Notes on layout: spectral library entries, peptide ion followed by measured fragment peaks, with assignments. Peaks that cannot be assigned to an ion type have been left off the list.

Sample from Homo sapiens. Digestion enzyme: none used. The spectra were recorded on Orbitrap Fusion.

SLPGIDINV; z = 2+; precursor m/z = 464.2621
[86.094,43] <immonium L/I>
[87.055,11] <immonium N>
[118.086,20] <y1>
[127.087,3] <internal-PG-CO>
[155.081,17] <internal-PG>
[173.128,64] <a2>
[201.123,31] <b2>
[215.102,7] <y2-NH3>
[229.119,4] <internal-ID>
[232.129,11] <y2>
[268.166,12] <internal-LPG>
[337.187,5] <b4-H2O>
[343.161,3] <internal-DIN>
[345.213,4] <y3>
[355.197,5] <b4>
[383.193,65] <internal-PGID>
[450.272,3] <b5-H2O>
[460.239,6] <y4>
[468.282,19] <b5>
[496.277,24] <internal-PGIDI>
[565.301,4] <b6-H2O>
[583.310,4] <b6>
[610.321,17] <internal-PGIDIN>
[696.398,6] <b7>
[710.372,5] <y7-NH3>
[727.399,100] <y7>
[792.422,3] <b8-H2O>
[810.437,8] <b8>
Confidence: almost certain

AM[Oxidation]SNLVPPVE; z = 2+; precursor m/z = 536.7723
[84.044,1] <immonium E-H2O>
[86.096,2] <immonium L/I>
[130.050,1] <y1-H2O>
[148.060,5] <y1>
[169.134,6] <internal-VP-CO>
[195.113,2] <internal-PP>
[197.129,6] <internal-VP>
[202.083,2] <internal-SN>
[219.080,3] <b2>
[235.075,1] <internal-M[Oxidation]S>
[247.129,3] <y2>
[294.182,5] <internal-VPP>
[306.112,1] <b3>
[315.167,3] <internal-SNL>
[344.182,10] <y3>
[349.118,1] <internal-M[Oxidation]SN>
[402.145,1] <b4-H2O>
[420.155,2] <b4>
[423.225,1] <y4-H2O>
[441.235,100] <y4>
[462.202,2] <internal-M[Oxidation]SNL>
[469.241,2] <b5-CH4SO>
[505.245,2] <a5>
[515.228,1] <b5-H2O>
[516.213,2] <b5-NH3>
[533.239,9] <b5>
[540.308,2] <y5>
[568.309,5] <b6-CH4SO>
[604.313,5] <a6>
[614.296,6] <b6-H2O>
[615.282,17] <b6-NH3>
[632.307,52] <b6>
[729.359,5] <b7>
[925.478,7] <b9>
Confidence: almost certain

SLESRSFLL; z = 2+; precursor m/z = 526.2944
[86.096,19] <immonium L/I>
[120.081,4] <immonium F>
[132.102,8] <y1>
[173.129,21] <a2>
[201.124,8] <b2>
[245.187,3] <y2>
[330.166,1] <b3>
[573.302,3] <b5>
[632.337,2] <a6>
[660.333,3] <b6>
[722.420,10] <y6>
[779.405,10] <a7>
[807.401,18] <b7>
[833.453,3] <y7-H2O>
[851.463,39] <y7>
[892.490,9] <a8>
[902.475,4] <b8-H2O>
[920.484,33] <b8>
[1051.581,100] <precursor>
Confidence: almost certain

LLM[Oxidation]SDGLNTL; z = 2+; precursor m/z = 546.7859
[86.096,81] <immonium L/I>
[87.055,9] <immonium N>
[132.102,21] <y1>
[199.181,23] <a2>
[215.139,12] <y2-H2O>
[227.176,14] <b2>
[233.150,29] <y2>
[329.183,13] <y3-H2O>
[347.194,7] <y3>
[374.212,15] <b3>
[407.124,5] <internal-M[Oxidation]SDG>
[569.294,5] <b6-CH4SO>
[576.271,7] <b5>
[633.293,12] <b6>
[701.348,7] <y7-H2O>
[728.369,6] <b7-H2O>
[746.377,26] <b7>
[848.383,16] <y8-H2O>
[849.375,7] <y8-NH3>
[860.420,50] <b8>
[933.472,14] <a9>
[943.457,16] <b9-H2O>
[961.469,100] <b9>
Confidence: almost certain